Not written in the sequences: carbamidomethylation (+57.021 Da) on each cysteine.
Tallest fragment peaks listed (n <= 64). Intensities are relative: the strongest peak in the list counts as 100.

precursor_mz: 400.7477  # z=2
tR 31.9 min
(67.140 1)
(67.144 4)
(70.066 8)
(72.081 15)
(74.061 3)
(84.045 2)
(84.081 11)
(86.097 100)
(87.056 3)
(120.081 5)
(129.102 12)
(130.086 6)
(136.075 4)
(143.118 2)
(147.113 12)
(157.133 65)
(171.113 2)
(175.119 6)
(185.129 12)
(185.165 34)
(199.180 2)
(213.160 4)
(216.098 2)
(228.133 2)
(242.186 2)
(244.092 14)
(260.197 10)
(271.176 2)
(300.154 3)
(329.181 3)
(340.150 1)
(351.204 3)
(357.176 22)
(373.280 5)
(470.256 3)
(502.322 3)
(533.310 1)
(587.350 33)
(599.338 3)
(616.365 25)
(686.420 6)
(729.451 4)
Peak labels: y1 (147.11) | y2 (260.20) | y3 (373.28) | y4 (502.32) | y5 (616.37) | y6 (729.45) | b2 (185.13) | y1-H2O (129.10) | y1-NH3 (130.09) | y2-H2O (242.19) | y5-NH3 (599.34) | a2 (157.13) | a3 (271.18) | internal NE-CO (216.10) | internal LN (228.13) | internal NE (244.09) | internal LNE (357.18) | immonium E-H2O (84.05) | immonium K-NH3 (84.08) | immonium L/I (86.10) | immonium N (87.06)
Plausible peptides:
- ALNEILK | 99%
PTMs: none
Calculated monoisotopic mass: 799.4804 Da
Precursor mass error: +0.6 ppm
Protein match: Putative beta-tubulin cofactor D (TGGT1_297420, S7UKY2)
Protein positions: 528-534
Organism: Toxoplasma gondii
Order taken from the database: none

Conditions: The biological material was derived from Toxoplasma gondii GT1. RON4 immunoprecipitate run into SDS-PAGE gel, in-gel trypsin digestion, nanoLC (Easy nLC 1000, C18) on Q Exactive Plus Orbitrap. Digestion protease: trypsin. Instrument: Q Exactive Plus.